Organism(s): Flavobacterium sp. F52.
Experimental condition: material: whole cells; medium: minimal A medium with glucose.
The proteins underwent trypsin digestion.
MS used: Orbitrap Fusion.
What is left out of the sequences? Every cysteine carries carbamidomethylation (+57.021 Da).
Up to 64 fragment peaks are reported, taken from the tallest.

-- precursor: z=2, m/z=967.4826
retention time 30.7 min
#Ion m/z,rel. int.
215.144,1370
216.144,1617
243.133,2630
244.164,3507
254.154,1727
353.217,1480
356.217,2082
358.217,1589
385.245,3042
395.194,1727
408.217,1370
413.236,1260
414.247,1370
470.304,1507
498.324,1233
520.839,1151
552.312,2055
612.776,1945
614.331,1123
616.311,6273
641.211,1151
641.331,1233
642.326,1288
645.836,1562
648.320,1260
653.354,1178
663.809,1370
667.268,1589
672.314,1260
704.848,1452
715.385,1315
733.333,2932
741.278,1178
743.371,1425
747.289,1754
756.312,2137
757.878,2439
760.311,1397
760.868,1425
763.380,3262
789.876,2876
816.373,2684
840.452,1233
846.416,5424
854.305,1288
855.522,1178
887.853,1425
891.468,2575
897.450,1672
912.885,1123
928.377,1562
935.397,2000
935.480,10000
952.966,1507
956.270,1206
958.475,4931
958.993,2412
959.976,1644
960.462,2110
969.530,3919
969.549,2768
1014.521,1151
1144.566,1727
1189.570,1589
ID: LEILGDSDAEKFPM(+15.99)QPK
ID confidence: very likely
Calculated mass: 1932.9503 Da; Precursor error: +0.2 ppm; Intensity explained: 39%; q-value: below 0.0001; Protein: Asparagine--tRNA ligase (asnS, A0AAC9GI79); Position in protein: 91-107; Precursor neutral mass: 1932.951 Da
Fragment ions: 244.164 y2, 616.311 y5, 763.380 y6, 891.468 y7, 733.333 y13²⁺, 789.876 y14²⁺, 846.416 y15²⁺, 243.133 b2, 356.217 b3, 552.312 y5-CH4SO, 757.878 y14-CH4SO²⁺, 935.480 precursor-CH4SO²⁺, 958.475 precursor-H2O²⁺, 413.236 internal EILG